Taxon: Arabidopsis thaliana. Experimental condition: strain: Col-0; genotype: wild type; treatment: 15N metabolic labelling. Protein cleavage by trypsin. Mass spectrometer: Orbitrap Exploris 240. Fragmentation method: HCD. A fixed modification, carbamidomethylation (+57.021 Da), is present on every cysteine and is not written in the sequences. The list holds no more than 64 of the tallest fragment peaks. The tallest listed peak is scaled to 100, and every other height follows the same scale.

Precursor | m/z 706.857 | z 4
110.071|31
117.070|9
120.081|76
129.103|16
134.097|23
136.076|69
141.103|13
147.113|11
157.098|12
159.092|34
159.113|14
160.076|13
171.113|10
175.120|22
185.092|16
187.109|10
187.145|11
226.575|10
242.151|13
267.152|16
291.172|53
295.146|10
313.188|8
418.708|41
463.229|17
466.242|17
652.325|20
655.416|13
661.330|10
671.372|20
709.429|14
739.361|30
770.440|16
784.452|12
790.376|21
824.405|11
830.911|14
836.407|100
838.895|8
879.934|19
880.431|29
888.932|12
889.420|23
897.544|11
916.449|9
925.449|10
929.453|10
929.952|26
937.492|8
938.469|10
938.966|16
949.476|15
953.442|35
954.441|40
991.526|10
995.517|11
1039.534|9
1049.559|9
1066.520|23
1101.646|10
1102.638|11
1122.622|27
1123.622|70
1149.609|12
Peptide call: IFREDEYLVNMQHTVIPSWYQR
Confidence: confident, 99%
Elemental formula: C129H190N34O36S | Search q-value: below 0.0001 | Stretches of unproven order: I1-D5, V9-H13, Y20-Q21
Fragment assignments: 110.07 is Imm-H; 120.08 is Imm-F; 136.08 is Imm-Y; 157.10 is internal PS-CO; 159.09 is Imm-W; 175.12 is y1; 185.09 is internal PS; 418.71 is y6++; 466.24 is y3; 652.33 is y4; 661.33 is b5; 739.36 is y5; 790.38 is b6; 836.41 is y6; 879.93 is y14++; 880.43 is y14++ isotope; 888.93 is b14++; 925.45 is a7; 929.45 is b15-H2O++; 929.95 is b15-NH3++; 938.47 is b15++; 938.97 is b15++ isotope; 949.48 is y7; 953.44 is b7; 954.44 is b7 isotope; 1066.52 is b8; 1149.61 is y9